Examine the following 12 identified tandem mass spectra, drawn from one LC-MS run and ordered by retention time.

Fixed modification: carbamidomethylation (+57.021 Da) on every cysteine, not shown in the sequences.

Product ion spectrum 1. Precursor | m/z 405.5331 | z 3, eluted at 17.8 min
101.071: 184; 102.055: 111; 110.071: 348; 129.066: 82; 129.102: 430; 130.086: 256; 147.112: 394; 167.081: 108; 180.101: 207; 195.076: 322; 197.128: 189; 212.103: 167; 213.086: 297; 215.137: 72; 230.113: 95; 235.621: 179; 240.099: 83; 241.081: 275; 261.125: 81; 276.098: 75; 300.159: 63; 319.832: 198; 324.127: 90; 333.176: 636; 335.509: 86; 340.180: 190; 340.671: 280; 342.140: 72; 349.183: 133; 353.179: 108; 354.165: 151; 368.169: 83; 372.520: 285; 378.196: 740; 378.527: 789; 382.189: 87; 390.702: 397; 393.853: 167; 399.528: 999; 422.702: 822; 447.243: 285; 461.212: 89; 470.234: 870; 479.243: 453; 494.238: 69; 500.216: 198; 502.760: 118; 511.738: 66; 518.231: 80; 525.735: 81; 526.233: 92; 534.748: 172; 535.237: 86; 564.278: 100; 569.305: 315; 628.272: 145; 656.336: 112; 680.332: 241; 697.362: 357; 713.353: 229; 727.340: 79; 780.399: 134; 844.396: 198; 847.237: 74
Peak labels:
- 147.112: y(1) +K
- 333.176: y(3) +GE
- 470.234: y(4) +H
- 235.621: y(4)^2
- 569.305: y(5) +V
- 697.362: y(6) +Q
- 349.183: y(6)^2
- 844.396: y(7) +M(+15.99)
- 422.702: y(7)^2
- 479.243: y(8)^2 +L
- 319.832: y(8)^3
- 518.231: b(4)
- 129.102: y(1)-18
- 130.086: y(1)-17
- 680.332: y(6)-17
- 340.180: y(6)-18^2
- 340.671: y(6)-17^2
- 780.399: y(7)-64
- 390.702: y(7)-64^2
- 447.243: y(8)-64^2
- 240.099: b(2)-18
- 241.081: b(2)-17
- 353.179: b(3)-18
- 354.165: b(3)-17
- 500.216: b(4)-18
- 628.272: b(5)-18
- 727.340: b(6)-18
- 461.212: b(8)-18^2
- 525.735: b(9)-18^2
- 526.233: b(9)-17^2
- 101.071: a(1)
- 230.113: a(2)
- 399.528: p-18^3
- 261.125: int(LM(+15.99))
- 276.098: int(M(+15.99)Q)
- 324.127: int(HGE)
- 102.055: E immonium
- 110.071: H immonium
Putative IDs:
  QELM(+15.99)QVHGEK - confident, 99%

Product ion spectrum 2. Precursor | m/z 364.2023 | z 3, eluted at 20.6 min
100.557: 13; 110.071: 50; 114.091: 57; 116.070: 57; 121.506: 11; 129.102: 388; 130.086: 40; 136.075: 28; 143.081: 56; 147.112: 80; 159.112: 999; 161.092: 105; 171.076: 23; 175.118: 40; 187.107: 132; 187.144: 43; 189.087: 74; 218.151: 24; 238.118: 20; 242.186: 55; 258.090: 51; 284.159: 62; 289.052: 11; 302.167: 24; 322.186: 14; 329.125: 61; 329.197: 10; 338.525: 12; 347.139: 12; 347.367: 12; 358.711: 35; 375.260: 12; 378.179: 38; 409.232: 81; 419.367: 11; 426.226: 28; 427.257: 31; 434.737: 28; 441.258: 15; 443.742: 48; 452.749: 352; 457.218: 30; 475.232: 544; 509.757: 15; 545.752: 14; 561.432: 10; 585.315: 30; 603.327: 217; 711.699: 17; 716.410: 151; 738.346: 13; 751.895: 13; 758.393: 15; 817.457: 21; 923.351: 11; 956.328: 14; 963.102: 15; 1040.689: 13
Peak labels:
- 147.112: y(1) +K
- 218.151: y(2) +A
- 378.179: y(3) +C
- 475.232: y(4) +P
- 238.118: y(4)^2
- 603.327: y(5) +K
- 302.167: y(5)^2
- 716.410: y(6) +L
- 358.711: y(6)^2
- 817.457: y(7) +T
- 409.232: y(7)^2
- 452.749: y(8)^2 +S
- 187.107: b(2) +SV
- 129.102: y(1)-18
- 130.086: y(1)-17
- 457.218: y(4)-18
- 443.742: y(8)-18^2
- 159.112: a(2)
- 161.092: int(ST-28)
- 171.076: int(ST-18)
- 189.087: int(ST)
- 242.186: int(LK)
- 258.090: int(PC)
- 329.125: int(PCA)
Putative IDs:
  SVSTLKPCAK - confident, 99%

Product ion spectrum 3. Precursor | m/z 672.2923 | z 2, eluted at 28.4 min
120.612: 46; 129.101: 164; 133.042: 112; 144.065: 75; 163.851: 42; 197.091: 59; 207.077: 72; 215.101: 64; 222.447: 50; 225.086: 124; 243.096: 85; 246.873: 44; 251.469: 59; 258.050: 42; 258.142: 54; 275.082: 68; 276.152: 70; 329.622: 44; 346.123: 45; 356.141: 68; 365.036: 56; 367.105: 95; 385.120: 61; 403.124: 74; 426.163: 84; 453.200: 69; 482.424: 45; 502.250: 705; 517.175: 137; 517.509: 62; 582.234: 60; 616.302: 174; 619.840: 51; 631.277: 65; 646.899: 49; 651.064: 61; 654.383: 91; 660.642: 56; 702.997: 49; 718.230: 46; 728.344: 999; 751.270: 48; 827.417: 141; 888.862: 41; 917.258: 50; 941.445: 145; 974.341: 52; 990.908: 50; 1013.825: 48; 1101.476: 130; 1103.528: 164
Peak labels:
- 276.152: y(2) +EK
- 502.250: y(4) +PE
- 728.344: y(6) +PE
- 827.417: y(7) +V
- 941.445: y(8) +N
- 1101.476: y(9) +C
- 243.096: b(2) +(+42.01)-EA
- 403.124: b(3) +C
- 517.175: b(4) +N
- 129.101: y(1)-18
- 258.142: y(2)-18
- 225.086: b(2)-18
- 385.120: b(3)-18
- 144.065: a(1)
- 215.101: a(2)
- 356.141: int(EPE)
- 582.234: int(PEPEE)
- 133.042: C(cam) immonium
Putative IDs:
  (+42.01)-EACNVPEPEEK - confident, 99%

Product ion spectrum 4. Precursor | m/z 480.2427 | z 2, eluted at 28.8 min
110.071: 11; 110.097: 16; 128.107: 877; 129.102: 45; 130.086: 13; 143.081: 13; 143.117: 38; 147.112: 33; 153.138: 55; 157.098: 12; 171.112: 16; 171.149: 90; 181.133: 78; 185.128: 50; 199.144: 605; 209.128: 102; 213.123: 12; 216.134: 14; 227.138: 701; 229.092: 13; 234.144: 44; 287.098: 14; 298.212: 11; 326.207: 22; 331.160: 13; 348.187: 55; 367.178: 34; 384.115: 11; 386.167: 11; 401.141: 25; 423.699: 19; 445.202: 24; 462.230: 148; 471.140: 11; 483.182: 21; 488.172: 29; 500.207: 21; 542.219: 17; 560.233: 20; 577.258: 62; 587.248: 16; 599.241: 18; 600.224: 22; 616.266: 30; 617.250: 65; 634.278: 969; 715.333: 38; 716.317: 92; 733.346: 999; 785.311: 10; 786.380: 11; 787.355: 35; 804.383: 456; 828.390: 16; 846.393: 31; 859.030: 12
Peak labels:
- 147.112: y(1) +K
- 234.144: y(2) +S
- 348.187: y(3) +N
- 462.230: y(4) +N
- 577.258: y(5) +D
- 634.278: y(6) +G
- 733.346: y(7) +V
- 367.178: y(7)^2
- 804.383: y(8) +A
- 227.138: b(2) +(+42.01)-LA
- 326.207: b(3) +V
- 129.102: y(1)-18
- 130.086: y(1)-17
- 216.134: y(2)-18
- 331.160: y(3)-17
- 445.202: y(4)-17
- 560.233: y(5)-17
- 616.266: y(6)-18
- 617.250: y(6)-17
- 715.333: y(7)-18
- 716.317: y(7)-17
- 787.355: y(8)-17
- 209.128: b(2)-18
- 128.107: a(1)
- 199.144: a(2)
- 298.212: a(3)
- 143.117: int(AV-28)
- 157.098: int(VG)
- 171.112: int(AV)
- 229.092: int(NN)
- 287.098: int(GDN)
- 386.167: int(VGDN)
- 401.141: int(GDNN)
Putative IDs:
  (+42.01)-LAVGDNNSK - confident, 99%

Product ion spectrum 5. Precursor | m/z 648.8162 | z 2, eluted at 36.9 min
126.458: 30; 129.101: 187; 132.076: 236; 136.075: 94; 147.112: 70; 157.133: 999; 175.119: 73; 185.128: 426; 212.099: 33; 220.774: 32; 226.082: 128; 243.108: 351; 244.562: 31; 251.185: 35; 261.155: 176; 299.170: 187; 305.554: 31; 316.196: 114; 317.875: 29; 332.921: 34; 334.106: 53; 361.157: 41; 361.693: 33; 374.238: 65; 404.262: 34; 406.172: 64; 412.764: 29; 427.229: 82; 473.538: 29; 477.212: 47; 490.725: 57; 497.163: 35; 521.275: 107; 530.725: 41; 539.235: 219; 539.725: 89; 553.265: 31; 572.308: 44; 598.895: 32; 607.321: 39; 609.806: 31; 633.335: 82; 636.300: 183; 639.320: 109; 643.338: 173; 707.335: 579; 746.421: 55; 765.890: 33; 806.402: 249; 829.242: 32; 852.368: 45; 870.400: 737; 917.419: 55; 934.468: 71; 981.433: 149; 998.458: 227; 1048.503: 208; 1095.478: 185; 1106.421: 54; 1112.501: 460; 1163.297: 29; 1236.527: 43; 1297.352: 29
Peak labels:
- 147.112: y(1) +K
- 261.155: y(2) +N
- 374.238: y(3) +L
- 521.275: y(4) +M(+15.99)
- 636.300: y(5) +D
- 707.335: y(6) +A
- 870.400: y(7) +Y
- 998.458: y(8) +Q
- 1112.501: y(9) +N
- 185.128: b(2) +AI
- 299.170: b(3) +N
- 427.229: b(4) +Q
- 129.101: y(1)-18
- 643.338: y(6)-64
- 806.402: y(7)-64
- 981.433: y(8)-17
- 490.725: y(8)-18^2
- 1048.503: y(9)-64
- 1095.478: y(9)-17
- 157.133: a(2)
- 243.108: int(NQ)
- 334.106: int(ADM(+15.99))
- 406.172: int(NQY)
- 136.075: Y immonium
Putative IDs:
  AINQYADM(+15.99)LNK - confident, 99%

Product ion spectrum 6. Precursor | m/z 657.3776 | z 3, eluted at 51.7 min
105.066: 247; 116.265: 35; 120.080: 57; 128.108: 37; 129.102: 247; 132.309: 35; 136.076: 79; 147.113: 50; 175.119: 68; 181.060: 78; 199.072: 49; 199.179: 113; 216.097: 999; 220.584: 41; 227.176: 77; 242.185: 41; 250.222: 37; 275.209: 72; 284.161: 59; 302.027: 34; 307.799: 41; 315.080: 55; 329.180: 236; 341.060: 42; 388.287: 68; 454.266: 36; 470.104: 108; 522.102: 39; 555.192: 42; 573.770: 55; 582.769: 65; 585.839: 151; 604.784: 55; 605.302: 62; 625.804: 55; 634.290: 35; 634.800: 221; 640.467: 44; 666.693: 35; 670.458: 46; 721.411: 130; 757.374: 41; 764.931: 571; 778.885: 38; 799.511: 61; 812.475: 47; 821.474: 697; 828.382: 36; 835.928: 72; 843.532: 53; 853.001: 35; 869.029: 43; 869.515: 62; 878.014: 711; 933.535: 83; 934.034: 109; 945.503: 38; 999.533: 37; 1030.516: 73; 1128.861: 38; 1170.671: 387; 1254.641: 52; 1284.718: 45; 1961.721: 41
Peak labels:
- 147.113: y(1) +K
- 275.209: y(2) +K
- 388.287: y(3) +L
- 1170.671: y(10)
- 585.839: y(10)^2
- 721.411: y(13)^2 +GTL
- 764.931: y(14)^2 +S
- 821.474: y(15)^2 +L
- 878.014: y(16)^2 +I
- 216.097: b(2) +SQ
- 329.180: b(3) +I
- 129.102: y(1)-18
- 933.535: y(17)-17^2
- 199.072: b(2)-17
- 199.179: int(IL-28)
- 227.176: int(IL)
- 242.185: int(LK)
- 454.266: int(LPKD)
- 934.034: y(17)-17^2 M+1
Putative IDs:
  SQILSGTLPKDELAELKK - probable, 90%

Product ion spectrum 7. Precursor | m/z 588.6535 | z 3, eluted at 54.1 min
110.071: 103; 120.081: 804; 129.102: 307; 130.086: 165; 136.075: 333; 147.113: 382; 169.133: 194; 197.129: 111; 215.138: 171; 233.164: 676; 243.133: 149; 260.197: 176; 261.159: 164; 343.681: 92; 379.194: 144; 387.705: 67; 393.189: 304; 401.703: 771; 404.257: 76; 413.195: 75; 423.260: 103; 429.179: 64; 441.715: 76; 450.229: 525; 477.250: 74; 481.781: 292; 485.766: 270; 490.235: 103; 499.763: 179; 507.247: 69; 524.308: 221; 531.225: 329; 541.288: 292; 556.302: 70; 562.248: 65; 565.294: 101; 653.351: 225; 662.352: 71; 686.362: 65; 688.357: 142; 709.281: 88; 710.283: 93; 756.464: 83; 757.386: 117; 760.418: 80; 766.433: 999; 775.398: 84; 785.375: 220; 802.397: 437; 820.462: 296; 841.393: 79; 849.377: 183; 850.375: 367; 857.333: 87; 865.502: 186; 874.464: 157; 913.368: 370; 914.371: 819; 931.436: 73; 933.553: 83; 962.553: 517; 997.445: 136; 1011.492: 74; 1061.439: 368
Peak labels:
- 147.113: y(1) +K
- 260.197: y(2) +I
- 423.260: y(3) +Y
- 524.308: y(4) +T
- 653.351: y(5) +E
- 766.433: y(6) +L
- 865.502: y(7) +V
- 962.553: y(8) +P
- 481.781: y(8)^2
- 541.288: b(4)
- 688.357: b(5) +F
- 802.397: b(6) +N
- 401.703: b(6)^2
- 450.229: b(7)^2 +P
- 499.763: b(8)^2 +V
- 556.302: b(9)^2 +L
- 129.102: y(1)-18
- 130.086: y(1)-17
- 785.375: b(6)-17
- 393.189: b(6)-17^2
- 441.715: b(7)-17^2
- 662.352: b(11)-18^2
- 169.133: int(PV-28)
- 197.129: int(PV)
- 215.138: int(LE-28)
- 243.133: int(LE)
- 413.195: int(FQH)
- 507.247: int(LETY)
- 110.071: H immonium
- 120.081: F immonium
- 136.075: Y immonium
Putative IDs:
  KFQHFNPVLETYIK - confident, 99%

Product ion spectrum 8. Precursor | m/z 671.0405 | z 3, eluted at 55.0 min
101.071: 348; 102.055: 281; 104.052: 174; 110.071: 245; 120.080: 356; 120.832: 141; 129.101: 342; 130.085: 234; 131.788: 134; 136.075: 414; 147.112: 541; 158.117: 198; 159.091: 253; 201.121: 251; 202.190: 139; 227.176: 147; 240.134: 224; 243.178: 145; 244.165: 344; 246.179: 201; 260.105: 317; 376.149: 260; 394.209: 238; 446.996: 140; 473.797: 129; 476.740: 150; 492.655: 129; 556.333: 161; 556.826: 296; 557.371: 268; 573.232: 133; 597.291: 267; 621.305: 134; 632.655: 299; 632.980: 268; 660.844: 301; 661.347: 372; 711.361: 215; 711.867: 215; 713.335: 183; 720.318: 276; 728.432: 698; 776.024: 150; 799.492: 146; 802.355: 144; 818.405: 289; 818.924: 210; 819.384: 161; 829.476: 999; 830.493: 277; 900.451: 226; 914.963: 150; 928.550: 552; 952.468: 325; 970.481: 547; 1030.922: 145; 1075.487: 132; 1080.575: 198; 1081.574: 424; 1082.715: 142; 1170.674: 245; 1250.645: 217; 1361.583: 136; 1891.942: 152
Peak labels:
- 147.112: y(1) +K
- 557.371: y(5)
- 728.432: y(7) +GN
- 829.476: y(8) +T
- 928.550: y(9) +V
- 1170.674: y(11) +EI
- 970.481: b(8)
- 129.101: y(1)-18
- 130.085: y(1)-17
- 240.134: b(2)-18
- 952.468: b(8)-18
- 476.740: b(8)-18^2
- 818.405: b(15)-17^2
- 102.055: a(1)
- 101.071: Q immonium
Putative IDs:
  (+42.01)-SKVDQIQEIVTGNPTVIK - probable, 90%

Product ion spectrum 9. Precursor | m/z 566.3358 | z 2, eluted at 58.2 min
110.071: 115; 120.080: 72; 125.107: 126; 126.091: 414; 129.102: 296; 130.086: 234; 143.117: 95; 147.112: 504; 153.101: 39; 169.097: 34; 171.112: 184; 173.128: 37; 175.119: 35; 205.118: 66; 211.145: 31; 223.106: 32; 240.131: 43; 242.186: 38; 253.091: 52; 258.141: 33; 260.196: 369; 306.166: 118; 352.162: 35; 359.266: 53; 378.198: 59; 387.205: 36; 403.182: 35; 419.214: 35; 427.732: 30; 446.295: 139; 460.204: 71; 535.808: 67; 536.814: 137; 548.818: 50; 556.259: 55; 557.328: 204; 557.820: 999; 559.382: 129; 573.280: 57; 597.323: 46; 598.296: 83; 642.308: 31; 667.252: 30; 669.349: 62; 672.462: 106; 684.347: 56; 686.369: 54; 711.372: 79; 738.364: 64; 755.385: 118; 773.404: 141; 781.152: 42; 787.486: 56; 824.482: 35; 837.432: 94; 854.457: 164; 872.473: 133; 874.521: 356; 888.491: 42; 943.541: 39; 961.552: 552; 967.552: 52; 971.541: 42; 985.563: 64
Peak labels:
- 147.112: y(1) +K
- 260.196: y(2) +L
- 359.266: y(3) +V
- 446.295: y(4) +S
- 559.382: y(5) +L
- 672.462: y(6) +I
- 787.486: y(7) +D
- 874.521: y(8) +S
- 961.552: y(9) +S
- 171.112: b(1) +(+42.01)-K
- 258.141: b(2) +S
- 460.204: b(4) +SD
- 573.280: b(5) +I
- 686.369: b(6) +L
- 773.404: b(7) +S
- 387.205: b(7)^2
- 872.473: b(8) +V
- 985.563: b(9) +L
- 129.102: y(1)-18
- 130.086: y(1)-17
- 242.186: y(2)-18
- 943.541: y(9)-18
- 240.131: b(2)-18
- 556.259: b(5)-17
- 669.349: b(6)-17
- 755.385: b(7)-18
- 378.198: b(7)-18^2
- 854.457: b(8)-18
- 427.732: b(8)-18^2
- 967.552: b(9)-18
- 143.117: a(1)
- 557.328: p-18^2
- 557.820: p-17^2
- 403.182: int(SSDI)
Putative IDs:
  (+42.01)-KSSDILSVLK - confident, 99%

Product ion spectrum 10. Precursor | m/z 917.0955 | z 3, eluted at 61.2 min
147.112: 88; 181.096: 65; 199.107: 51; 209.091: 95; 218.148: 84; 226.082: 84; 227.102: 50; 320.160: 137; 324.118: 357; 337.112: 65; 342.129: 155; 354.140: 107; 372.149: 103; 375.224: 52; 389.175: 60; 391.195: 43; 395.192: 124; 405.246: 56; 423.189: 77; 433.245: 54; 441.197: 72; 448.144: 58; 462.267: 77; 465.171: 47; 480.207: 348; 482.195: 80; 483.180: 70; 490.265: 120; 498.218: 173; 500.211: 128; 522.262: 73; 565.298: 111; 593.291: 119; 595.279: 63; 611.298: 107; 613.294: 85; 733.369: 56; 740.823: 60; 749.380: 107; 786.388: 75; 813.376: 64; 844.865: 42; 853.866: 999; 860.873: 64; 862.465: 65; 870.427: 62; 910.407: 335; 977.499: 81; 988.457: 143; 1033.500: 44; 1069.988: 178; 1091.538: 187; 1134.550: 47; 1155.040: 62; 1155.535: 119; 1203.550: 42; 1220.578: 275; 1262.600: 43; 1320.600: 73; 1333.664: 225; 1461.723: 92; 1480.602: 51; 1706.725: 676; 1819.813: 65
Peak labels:
- 147.112: y(1) +K
- 218.148: y(2) +A
- 733.369: y(7)
- 870.427: y(8) +H
- 1033.500: y(9) +Y
- 1134.550: y(10) +T
- 1320.600: y(12) +GE
- 740.823: y(13)^2 +C
- 1706.725: y(15) +PE
- 853.866: y(15)^2
- 1819.813: y(16) +I
- 910.407: y(16)^2
- 988.457: y(18)^2 +GV
- 1069.988: y(19)^2 +Y
- 1155.040: y(21)^2 +GL
- 227.102: b(2) +(+42.01)-SP
- 342.129: b(3) +D
- 441.197: b(4) +V
- 498.218: b(5) +G
- 611.298: b(6) +L
- 844.865: y(15)-18^2
- 209.091: b(2)-18
- 324.118: b(3)-18
- 423.189: b(4)-18
- 480.207: b(5)-18
- 593.291: b(6)-18
- 813.376: b(8)-18
- 199.107: a(2)
- 320.160: int(YGV)
- 391.195: int(GLYG)
- 433.245: int(VGLY)
- 1155.535: y(21)^2 M+1
Putative IDs:
  (+42.01)-SPDVGLYGVIPECGETYHSDLAEAK - confident, 99%

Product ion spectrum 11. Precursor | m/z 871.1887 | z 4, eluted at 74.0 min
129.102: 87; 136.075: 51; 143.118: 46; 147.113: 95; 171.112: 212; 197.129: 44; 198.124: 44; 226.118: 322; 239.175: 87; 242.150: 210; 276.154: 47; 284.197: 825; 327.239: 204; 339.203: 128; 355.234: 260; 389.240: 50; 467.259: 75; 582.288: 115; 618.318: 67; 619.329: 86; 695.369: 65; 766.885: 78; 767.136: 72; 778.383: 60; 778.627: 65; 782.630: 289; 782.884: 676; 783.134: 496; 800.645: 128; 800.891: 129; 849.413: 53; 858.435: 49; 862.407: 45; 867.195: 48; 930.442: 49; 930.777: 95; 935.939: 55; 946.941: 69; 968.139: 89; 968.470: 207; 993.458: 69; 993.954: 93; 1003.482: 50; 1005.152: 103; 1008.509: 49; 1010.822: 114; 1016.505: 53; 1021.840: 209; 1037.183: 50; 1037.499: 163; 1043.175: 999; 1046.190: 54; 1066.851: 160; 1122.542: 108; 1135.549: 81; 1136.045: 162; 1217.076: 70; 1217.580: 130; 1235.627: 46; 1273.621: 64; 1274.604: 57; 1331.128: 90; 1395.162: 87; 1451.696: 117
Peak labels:
- 147.113: y(1) +K
- 276.154: y(2) +E
- 389.240: y(3) +L
- 619.329: y(5) +TE
- 1008.509: y(8) +NM(+15.99)K
- 1122.542: y(9) +N
- 1235.627: y(10) +I
- 618.318: y(10)^2
- 862.407: y(14)^2
- 935.939: y(15)^2 +F
- 993.458: y(16)^2 +D
- 1135.549: y(19)^2 +GKV
- 1217.076: y(20)^2 +Y
- 1273.621: y(21)^2 +L
- 849.413: y(21)^3
- 1331.128: y(22)^2 +D
- 1395.162: y(23)^2 +Q
- 930.442: y(23)^3
- 1451.696: y(24)^2 +I
- 968.139: y(24)^3
- 1010.822: y(25)^3 +Q
- 1043.175: y(26)^3 +P
- 1066.851: y(27)^3 +A
- 171.112: b(2) +LG
- 284.197: b(3) +L
- 355.234: b(4) +A
- 129.102: y(1)-18
- 143.118: a(2)
- 327.239: a(4)
- 198.124: int(PQ-28)
- 226.118: int(PQ)
- 242.150: int(QI)
- 339.203: int(PQI)
- 467.259: int(PQIQ)
- 582.288: int(PQIQD)
- 695.369: int(PQIQDL)
- 136.075: Y immonium
- 930.777: y(23)^3 M+1
- 968.470: y(24)^3 M+1
- 993.954: y(16)^2 M+1
- 1136.045: y(19)^2 M+1
- 1217.580: y(20)^2 M+1
Putative IDs:
  LGLAPQIQDLYGKVDFTEEEINNM(+15.99)KTELEK - confident, 99%

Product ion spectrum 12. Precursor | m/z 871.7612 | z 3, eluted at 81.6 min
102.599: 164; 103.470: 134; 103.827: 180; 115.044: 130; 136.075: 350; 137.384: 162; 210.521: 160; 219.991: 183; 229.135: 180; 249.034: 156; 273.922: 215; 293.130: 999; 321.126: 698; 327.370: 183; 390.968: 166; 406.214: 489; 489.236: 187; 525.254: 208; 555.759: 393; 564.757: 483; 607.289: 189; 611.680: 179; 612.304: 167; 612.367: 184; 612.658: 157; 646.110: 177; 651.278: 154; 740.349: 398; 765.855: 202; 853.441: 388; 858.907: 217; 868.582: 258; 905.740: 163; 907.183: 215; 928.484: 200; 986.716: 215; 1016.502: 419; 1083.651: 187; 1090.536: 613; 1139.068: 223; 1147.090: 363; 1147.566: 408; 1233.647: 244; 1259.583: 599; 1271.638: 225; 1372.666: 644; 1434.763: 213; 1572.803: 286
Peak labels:
- 740.349: y(6)
- 853.441: y(7) +L
- 1016.502: y(8) +Y
- 1259.583: y(10) +NE
- 1372.666: y(11) +I
- 1572.803: y(13) +SI
- 1090.536: y(19)^2
- 1147.090: y(20)^2 +L
- 321.126: b(2) +(+42.01)-MF
- 564.757: b(10)^2
- 555.759: b(10)-18^2
- 612.304: b(11)-18^2
- 293.130: a(2)
- 406.214: a(3)
- 136.075: Y immonium
Putative IDs:
  (+42.01)-MFLGDNAHLSIINEYLSQSYQK - probable, 90%

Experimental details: The material is from Homo sapiens. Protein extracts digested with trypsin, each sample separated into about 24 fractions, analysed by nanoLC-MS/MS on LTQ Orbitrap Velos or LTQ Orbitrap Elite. The proteins were cleaved with trypsin. Fragment ions were generated by HCD.